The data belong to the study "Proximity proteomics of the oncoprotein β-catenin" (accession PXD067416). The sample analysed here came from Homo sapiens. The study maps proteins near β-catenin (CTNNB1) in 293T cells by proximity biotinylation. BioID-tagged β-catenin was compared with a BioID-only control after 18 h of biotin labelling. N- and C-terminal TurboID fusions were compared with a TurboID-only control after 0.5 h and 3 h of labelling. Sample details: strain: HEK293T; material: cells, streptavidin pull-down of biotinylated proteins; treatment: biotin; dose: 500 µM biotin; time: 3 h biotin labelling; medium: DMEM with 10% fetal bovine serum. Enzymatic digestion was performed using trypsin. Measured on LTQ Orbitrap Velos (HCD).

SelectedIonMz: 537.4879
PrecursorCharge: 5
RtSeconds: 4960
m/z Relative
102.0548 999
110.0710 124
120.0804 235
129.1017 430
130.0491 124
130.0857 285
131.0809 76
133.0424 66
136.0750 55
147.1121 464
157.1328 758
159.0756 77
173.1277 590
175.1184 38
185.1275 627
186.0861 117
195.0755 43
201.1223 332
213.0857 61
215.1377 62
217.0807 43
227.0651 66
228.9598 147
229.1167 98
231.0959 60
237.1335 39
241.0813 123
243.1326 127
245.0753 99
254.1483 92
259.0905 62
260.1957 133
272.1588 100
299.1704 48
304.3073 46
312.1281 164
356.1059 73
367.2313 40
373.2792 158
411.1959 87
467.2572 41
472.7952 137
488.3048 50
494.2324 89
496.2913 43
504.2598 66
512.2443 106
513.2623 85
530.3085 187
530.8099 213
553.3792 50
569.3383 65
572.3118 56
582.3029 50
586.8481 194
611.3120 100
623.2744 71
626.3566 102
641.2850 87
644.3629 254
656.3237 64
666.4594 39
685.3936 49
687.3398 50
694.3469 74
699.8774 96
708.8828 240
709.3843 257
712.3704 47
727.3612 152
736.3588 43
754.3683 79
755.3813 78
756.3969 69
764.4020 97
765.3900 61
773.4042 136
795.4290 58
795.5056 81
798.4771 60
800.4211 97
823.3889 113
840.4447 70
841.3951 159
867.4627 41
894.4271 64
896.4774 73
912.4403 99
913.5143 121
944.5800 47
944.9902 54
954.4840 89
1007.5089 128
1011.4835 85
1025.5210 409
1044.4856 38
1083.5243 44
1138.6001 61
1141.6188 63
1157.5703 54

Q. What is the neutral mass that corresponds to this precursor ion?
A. 2682.403 Da, which is the difference m/z − 1.00728 multiplied by 5.

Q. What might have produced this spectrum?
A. LASLSSHVTELEEDLDTARKDLIK
Confidence: 0.99

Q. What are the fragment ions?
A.
* 102.0548 = immonium E
* 110.0710 = immonium H
* 129.1017 = y1-H2O
* 130.0857 = y1-NH3
* 147.1121 = y1
* 157.1328 = a2
* 185.1275 = b2
* 254.1483 = b3-H2O
* 260.1957 = y2
* 272.1588 = b3
* 312.1281 = int(SSH)
* 367.2313 = b4-H2O
* 373.2792 = y3
* 411.1959 = int(SSHV)
* 472.7952 = y8++
* 488.3048 = y4
* 504.2598 = b10-H2O++
* 513.2623 = b10++
* 530.3085 = y9++
* 530.8099 = y9++ isotope
* 586.8481 = y10++
* 644.3629 = y11++
* 699.8774 = y12-H2O++
* 708.8828 = y12++
* 709.3843 = y12++ isotope
* 764.4020 = y13-H2O++
* 773.4042 = y13++
* 795.4290 = b8
* 896.4774 = b9
* 944.5800 = y8
* 944.9902 = y16++
* 1007.5089 = b10-H2O
* 1025.5210 = b10
* 1138.6001 = b11

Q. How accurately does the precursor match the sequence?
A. Calculated m/z: 537.4888; error: -1.7 ppm.

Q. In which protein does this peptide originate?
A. Liprin-alpha-1 (PPFIA1, Q13136), residues 273 to 296.

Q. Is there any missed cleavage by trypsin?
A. 2 in total, after R19 and K20.

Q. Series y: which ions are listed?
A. y1, y2, y3, y4, y8, y9, y10, y11, y12, y13 and y16.